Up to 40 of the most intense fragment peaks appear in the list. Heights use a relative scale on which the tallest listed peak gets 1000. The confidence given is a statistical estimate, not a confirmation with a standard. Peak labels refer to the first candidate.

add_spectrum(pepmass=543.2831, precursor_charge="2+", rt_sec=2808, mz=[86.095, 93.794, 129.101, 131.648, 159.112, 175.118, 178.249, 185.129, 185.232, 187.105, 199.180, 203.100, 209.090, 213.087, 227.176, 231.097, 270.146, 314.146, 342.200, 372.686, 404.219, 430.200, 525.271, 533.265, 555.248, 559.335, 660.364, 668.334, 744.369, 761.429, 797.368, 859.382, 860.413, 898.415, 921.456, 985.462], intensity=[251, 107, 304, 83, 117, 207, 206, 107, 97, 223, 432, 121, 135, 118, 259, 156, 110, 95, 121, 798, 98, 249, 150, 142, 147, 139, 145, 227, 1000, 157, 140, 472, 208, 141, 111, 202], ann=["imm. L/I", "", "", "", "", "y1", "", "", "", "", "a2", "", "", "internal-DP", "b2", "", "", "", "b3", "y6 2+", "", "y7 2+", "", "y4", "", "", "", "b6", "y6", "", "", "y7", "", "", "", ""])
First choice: LLDPNDKDR, almost certain
Mods: none; Chemical formula: C45H76N14O17; Error: +0.3 ppm; Share of listed intensity explained: 55%; Neutral mass: 1084.552 Da

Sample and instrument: Conditions of this sample: organism: Saccharomyces cerevisiae. Digest: trypsin. Peptides were fragmented with HCD.